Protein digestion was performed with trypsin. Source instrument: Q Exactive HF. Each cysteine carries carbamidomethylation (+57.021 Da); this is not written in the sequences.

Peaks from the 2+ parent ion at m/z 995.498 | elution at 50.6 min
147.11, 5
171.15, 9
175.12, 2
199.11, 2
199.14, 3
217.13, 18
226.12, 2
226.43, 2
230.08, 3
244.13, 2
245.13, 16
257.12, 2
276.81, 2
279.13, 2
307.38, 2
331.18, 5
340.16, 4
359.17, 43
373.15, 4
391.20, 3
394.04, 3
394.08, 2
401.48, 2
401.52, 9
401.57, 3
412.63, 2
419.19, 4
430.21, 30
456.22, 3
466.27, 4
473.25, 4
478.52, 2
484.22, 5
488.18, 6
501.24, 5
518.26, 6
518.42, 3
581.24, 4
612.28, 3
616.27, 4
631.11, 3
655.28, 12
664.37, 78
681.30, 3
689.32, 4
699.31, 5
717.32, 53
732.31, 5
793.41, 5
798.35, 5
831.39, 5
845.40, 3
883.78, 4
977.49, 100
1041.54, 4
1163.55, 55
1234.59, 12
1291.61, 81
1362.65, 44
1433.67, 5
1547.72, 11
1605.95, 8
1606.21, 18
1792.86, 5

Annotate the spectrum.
[(147.11, "y1 +K"), (466.27, "y4 +GYV"), (664.37, "y6 +PT"), (793.41, "y7 +E"), (977.49, "y9 +PS"), (1163.55, "y11 +GE"), (1234.59, "y12 +A"), (1291.61, "y13 +G"), (1362.65, "y14 +A"), (1433.67, "y15 +A"), (1547.72, "y16 +N"), (199.14, "b2 +VV"), (171.15, "a2"), (199.11, "int(PT)"), (217.13, "int(PF-CO)"), (245.13, "int(PF)"), (257.12, "int(NAA)"), (359.17, "int(PFN)"), (419.19, "int(PTGY)"), (430.21, "int(PFNA)"), (501.24, "int(PFNAA)"), (518.26, "int(PTGYV)")]

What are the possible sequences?
VVPFNAAGAGEPSEPTGYVK
How sure: almost certain, 99%